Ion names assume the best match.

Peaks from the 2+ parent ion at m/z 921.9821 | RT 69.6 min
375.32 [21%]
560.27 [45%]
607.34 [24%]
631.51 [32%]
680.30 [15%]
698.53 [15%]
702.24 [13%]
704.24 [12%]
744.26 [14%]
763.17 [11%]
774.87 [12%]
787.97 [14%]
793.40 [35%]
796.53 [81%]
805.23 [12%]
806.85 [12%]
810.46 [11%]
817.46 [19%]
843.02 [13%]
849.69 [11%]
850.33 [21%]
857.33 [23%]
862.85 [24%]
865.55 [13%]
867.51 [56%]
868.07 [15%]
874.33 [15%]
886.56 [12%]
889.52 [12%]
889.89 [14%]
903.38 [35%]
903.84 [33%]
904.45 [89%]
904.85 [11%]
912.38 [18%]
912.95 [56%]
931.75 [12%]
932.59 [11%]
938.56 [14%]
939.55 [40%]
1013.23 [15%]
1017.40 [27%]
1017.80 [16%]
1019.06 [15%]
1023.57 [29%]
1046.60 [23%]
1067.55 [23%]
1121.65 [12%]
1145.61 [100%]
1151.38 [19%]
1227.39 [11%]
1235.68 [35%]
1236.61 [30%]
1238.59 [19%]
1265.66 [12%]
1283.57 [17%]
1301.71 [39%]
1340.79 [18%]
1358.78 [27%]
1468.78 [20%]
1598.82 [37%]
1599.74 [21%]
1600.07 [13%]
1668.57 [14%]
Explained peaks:
y(3) +TVR 375.32
y(5) +GQ 560.27
y(6) +A 631.51
y(8) +DA 817.46
y(9) +S 904.45
y(10) +L 1017.40
y(11) +Q 1145.61
y(13) +GV 1301.71
y(14) +G 1358.78
b(9) 698.53
b(11) +QL 939.55
b(16) 1340.79
b(17) +Q 1468.78
y(9)-H2O 886.56
b(9)-H2O 680.30
b(15)-H2O 1265.66
precursor-H2O^2 912.95
First choice: VLGGSAGGVQLSDAAGQTVR
P(correct): 99%
Runners-up: none in contention
Precursor mass error: -5.4 ppm
Share of listed intensity explained: 38%
Cleavages seen: 10 of 19
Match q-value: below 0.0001
Source protein: Amine oxidase (AB1Y20_001243, A0AB34KCT6)
Species: Prymnesium parvum
Neutral mass: 1841.950 Da
Order taken from the database: V1-A6, G8-V9, D13-A14, T18-R20

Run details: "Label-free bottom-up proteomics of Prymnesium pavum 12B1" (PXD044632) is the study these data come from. The specimen is from Prymnesium parvum. Experimental condition: strain: 12B1; material: lyophilized cell pellet; extract: tryptic peptides (urea/SDS lysate). Protein cleavage by trypsin. Mass spectrometer: Orbitrap Fusion. Fragmentation method: CID. Fragments were measured at unit resolution, so match them within 0.5 m/z.